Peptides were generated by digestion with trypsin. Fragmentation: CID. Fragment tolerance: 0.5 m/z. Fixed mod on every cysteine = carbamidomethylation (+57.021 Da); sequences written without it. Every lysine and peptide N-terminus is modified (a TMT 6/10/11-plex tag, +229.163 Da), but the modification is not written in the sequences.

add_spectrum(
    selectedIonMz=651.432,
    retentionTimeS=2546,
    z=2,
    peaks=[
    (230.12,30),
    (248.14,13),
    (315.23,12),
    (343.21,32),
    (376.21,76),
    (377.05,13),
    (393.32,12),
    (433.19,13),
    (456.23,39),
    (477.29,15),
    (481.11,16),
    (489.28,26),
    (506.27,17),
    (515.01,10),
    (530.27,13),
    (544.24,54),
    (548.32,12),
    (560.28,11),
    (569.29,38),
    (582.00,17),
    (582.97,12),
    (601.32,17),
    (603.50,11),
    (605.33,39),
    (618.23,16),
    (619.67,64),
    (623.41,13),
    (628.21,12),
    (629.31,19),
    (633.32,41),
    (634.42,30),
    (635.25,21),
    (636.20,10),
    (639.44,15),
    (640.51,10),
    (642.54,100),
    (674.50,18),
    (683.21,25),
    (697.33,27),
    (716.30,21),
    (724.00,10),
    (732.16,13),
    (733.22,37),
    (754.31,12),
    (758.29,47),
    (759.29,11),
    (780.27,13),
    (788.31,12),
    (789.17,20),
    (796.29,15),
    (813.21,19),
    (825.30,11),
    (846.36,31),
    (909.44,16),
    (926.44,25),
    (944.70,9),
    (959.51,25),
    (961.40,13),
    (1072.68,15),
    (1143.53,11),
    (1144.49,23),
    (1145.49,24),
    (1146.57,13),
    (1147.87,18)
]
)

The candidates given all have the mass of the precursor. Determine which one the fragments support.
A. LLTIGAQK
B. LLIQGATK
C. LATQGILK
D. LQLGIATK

Answer: B (LLIQGATK). Matched b and y fragment ions: 6 for A, 14 for B, 7 for C and 8 for D.

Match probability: 99%
Peak identities: 642.54: prec-H2O 2+; 376.21: y1; 605.33: y4; 456.23: b2; 569.29: b3; 733.22: y5; 343.21: b1; 846.36: y6; 697.33: b4; 926.44: b7; 959.51: y7; 716.30: y5-NH3; 909.44: b7-NH3; 477.29: y2; 530.27: y3-H2O; 377.05: y1 isotope; 315.23: a1; 548.32: y3; 754.31: b5; 825.30: b6